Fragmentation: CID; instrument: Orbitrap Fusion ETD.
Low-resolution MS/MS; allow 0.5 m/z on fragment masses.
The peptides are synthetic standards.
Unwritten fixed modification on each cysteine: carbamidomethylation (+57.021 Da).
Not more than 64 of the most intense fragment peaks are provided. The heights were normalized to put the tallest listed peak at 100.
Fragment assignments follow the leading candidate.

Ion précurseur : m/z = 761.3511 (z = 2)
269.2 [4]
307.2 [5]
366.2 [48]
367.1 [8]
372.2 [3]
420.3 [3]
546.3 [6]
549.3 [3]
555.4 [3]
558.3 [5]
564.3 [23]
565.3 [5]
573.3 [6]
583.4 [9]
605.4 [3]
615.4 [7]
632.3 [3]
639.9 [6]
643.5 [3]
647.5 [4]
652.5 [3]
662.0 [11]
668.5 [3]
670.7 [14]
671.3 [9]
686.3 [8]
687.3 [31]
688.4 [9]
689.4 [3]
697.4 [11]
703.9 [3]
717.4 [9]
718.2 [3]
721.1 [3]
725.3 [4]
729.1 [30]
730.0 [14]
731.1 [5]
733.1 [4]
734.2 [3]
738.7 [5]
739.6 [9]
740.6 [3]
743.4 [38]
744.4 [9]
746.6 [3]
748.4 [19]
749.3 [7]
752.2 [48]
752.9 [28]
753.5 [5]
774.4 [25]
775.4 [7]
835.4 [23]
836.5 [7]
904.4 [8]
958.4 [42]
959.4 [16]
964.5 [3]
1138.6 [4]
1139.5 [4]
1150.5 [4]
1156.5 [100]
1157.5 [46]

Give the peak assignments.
[(269.2, "y2"), (366.2, "y3"), (367.1, "y3 13C"), (372.2, "b3"), (546.3, "y5-H2O"), (558.3, "b4"), (564.3, "y5"), (565.3, "y5 13C"), (670.7, "b12^2"), (687.3, "b5"), (688.4, "b5 13C"), (748.4, "y7"), (749.3, "y7 13C"), (752.2, "precursor-H2O^2"), (774.4, "b6"), (775.4, "b6 13C"), (835.4, "y8"), (836.5, "y8 13C"), (958.4, "b8"), (959.4, "b8 13C"), (964.5, "y9"), (1138.6, "b10-H2O"), (1150.5, "y10"), (1156.5, "b10"), (1157.5, "b10 13C")]

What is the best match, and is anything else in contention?
* RSQWESPSPTPSY [confident]

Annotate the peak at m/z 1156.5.
The identity of the m/z 1156.5 peak is b10: the first 10 residues (RSQWESPSPT), charge 1+.